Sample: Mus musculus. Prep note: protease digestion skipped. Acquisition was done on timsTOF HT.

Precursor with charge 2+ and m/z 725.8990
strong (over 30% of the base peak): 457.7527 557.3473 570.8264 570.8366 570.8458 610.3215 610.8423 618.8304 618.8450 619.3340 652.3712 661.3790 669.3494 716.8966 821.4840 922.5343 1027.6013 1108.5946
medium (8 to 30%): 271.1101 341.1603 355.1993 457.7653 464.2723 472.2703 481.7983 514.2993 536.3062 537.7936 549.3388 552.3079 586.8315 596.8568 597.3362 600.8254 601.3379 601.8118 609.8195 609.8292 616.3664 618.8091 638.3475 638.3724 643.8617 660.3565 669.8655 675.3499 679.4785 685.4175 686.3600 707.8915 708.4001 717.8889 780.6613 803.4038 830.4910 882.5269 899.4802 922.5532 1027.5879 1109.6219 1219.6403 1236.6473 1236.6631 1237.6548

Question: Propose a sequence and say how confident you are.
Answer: LTQGETLRKLYE (99%)

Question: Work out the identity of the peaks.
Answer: {"552.3079": "y4", "708.4001": "y5", "821.4840": "y6", "922.5343": "y7", "1108.5946": "y9", "1236.6631": "y10", "618.8304": "y10^2", "669.3494": "y11^2", "899.4802": "b8", "1027.5879": "b9", "514.2993": "b9^2", "570.8366": "b10^2", "652.3712": "b11^2", "1219.6403": "y10-NH3", "609.8292": "y10-H2O^2", "610.3215": "y10-NH3^2", "660.3565": "y11-H2O^2", "643.8617": "b11-NH3^2", "716.8966": "parent-H2O^2"}